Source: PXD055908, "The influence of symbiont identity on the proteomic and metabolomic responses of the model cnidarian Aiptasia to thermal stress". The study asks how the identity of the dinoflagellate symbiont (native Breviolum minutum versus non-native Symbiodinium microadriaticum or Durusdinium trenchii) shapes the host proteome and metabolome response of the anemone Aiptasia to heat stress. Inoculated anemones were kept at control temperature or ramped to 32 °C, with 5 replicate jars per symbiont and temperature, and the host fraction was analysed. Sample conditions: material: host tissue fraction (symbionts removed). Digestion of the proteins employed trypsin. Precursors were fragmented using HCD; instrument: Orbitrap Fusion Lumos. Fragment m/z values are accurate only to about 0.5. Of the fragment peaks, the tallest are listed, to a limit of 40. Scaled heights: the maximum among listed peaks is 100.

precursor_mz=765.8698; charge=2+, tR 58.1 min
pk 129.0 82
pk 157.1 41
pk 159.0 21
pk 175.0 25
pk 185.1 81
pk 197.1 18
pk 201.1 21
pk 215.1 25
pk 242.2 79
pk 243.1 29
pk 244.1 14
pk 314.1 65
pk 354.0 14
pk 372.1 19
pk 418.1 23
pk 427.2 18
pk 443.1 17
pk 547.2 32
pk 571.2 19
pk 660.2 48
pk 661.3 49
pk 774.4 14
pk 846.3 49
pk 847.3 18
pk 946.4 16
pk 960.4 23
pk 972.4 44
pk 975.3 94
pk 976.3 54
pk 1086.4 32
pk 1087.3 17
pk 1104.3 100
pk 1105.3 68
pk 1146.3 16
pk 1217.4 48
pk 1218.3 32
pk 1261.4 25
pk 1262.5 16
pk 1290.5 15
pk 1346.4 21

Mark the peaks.
175.0: y1; 418.1: y3; 547.2: y4; 660.2: y5; 846.3: y6; 975.3: y7; 1104.3: y8; 1217.4: y9; 1346.4: y10; 185.1: b2; 314.1: b3; 427.2: b4; 157.1: a2; 847.3: y6 M+1; 976.3: y7 M+1; 1105.3: y8 M+1; 1218.3: y9 M+1

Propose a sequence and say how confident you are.
  IAELEEE[Carbamidomethyl]LENER, 0.85

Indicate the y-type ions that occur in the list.
y1, y3, y4, y5, y6, y7, y8, y9 and y10.